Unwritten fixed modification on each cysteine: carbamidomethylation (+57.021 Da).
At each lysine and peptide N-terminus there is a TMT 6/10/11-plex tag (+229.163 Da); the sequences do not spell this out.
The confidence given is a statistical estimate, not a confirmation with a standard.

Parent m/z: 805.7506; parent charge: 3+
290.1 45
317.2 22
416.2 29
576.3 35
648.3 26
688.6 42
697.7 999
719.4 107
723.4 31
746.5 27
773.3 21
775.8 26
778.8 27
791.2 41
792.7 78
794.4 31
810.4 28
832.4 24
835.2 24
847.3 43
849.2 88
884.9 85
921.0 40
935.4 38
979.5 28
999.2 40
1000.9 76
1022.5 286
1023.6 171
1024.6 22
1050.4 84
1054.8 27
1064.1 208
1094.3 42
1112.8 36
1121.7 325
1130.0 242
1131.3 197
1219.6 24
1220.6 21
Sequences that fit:
#1 SVCFSPDGKFLATGAEDR (99%)
Chemical formula: C100[13C]8H169N25[15N]2O33S
Precursor mass error: -0.3 ppm
Intensity explained: 57%
From protein: General transcriptional corepressor TUP1 (TUP1, P16649)
Organism: Saccharomyces cerevisiae
Measured neutral mass: 2414.230 Da
Order not fixed by the main ion series: P6-D7, G8-K9, T13-A15, D17-R18
Peak identities: 290.1: y2+, 317.2: b1+, 416.2: b2+, 576.3: b3+, 648.3: y6+, 697.7: y11++, 719.4: y7+, 723.4: b4+, 794.4: y13-H2O++, 810.4: b5+, 832.4: y8+, 849.2: b11++, 884.9: b12++, 979.5: y9+, 999.2: b15++, 1022.5: b7+, 1023.6: b7+ iso1, 1050.4: y17++

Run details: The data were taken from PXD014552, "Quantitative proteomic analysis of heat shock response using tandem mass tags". Sampled organism(s): Saccharomyces cerevisiae. Yeast proteome changes during the heat shock response were quantified with TMT 2-plex labelling to assess the precision of peptide-level quantitation using multinotch MS3. Each labelled mix combines two conditions, was fractionated by basic-pH reversed-phase chromatography, and was analysed as a series of fractions; three such experiments were run. Experimental condition: run type: fraction series; method: TMT 2-plex, multinotch SPS-MS3, Orbitrap Fusion; fraction: super-fraction 8. Fragment m/z values are accurate only to about 0.5.